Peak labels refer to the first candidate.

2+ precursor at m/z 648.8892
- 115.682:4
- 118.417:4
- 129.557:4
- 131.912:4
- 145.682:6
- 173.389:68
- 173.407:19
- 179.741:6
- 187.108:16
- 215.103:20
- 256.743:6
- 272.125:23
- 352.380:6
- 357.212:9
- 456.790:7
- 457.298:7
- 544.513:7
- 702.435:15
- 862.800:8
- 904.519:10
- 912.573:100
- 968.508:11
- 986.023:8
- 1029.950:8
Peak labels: 912.573 [y8]; 272.125 [b3]; 215.103 [b2]; 187.108 [a2]; 702.435 [y6]; 456.790 [y8++]
Proposed sequence: VDGLPILIMGLR, good, 90%
Chemical formula: C59H105N15O15S
Error: +0.2 ppm
Matched intensity: 48%
Backbone bonds with an ion: 4 of 11
Protein match: Putative CDP-diacylglycerol--glycerol-3-phosphate 3-phosphatidyl-transferase 2 (pgsA2, A0A0D8FWR8)
Position in protein: 97-108
Species: Ferrimicrobium acidiphilum

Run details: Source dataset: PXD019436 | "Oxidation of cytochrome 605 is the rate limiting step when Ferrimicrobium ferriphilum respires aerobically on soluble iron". The sample was taken from Ferrimicrobium acidiphilum DSM 19497. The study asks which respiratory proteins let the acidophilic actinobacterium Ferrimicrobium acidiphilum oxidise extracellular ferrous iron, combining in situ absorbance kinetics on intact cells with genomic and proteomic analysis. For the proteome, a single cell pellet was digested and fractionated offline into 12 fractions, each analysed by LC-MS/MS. Conditions of this sample: run type: fraction series; strain: DSM 19497; material: cells; fraction: basic reverse phase fraction 05. Proteolytic enzyme: trypsin. Spectra were acquired by HCD fragmentation; the instrument was Orbitrap Fusion.